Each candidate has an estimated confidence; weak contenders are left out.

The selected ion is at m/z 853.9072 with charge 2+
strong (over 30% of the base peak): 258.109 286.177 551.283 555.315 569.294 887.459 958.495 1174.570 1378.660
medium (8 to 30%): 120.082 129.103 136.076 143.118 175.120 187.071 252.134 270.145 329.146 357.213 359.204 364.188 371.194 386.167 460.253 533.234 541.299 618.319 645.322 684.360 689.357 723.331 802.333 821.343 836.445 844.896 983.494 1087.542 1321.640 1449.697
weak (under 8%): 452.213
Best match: N(deam)AAAGFSEAPTASATPSR [very strong]
Modified residues: deamidation on N1
Monoisotopic mass: 1705.7907 Da
Share of listed intensity explained: 57%
Measured neutral mass: 1705.800 Da
Order taken from the database: N1-A2, P10-T11, S13-A14, P16-S17
Fragment assignments: {"175.120": "y1", "359.204": "y3", "460.253": "y4", "618.319": "y6", "689.357": "y7", "887.459": "y9", "958.495": "y10", "1087.542": "y11", "1174.570": "y12", "1321.640": "y13", "1378.660": "y14", "1449.697": "y15", "187.071": "b2", "258.109": "b3", "329.146": "b4", "386.167": "b5", "533.234": "b6", "802.333": "b9-H2O", "844.896": "prec-H2O²⁺", "252.134": "internal-APT-H2O", "270.145": "internal-APT", "120.082": "F immonium"}

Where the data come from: Sample details: organism: Synechococcus; treatment: cyanophage infection. Enzyme used for proteolysis: trypsin. Spectra were acquired by HCD fragmentation; the instrument was Q Exactive.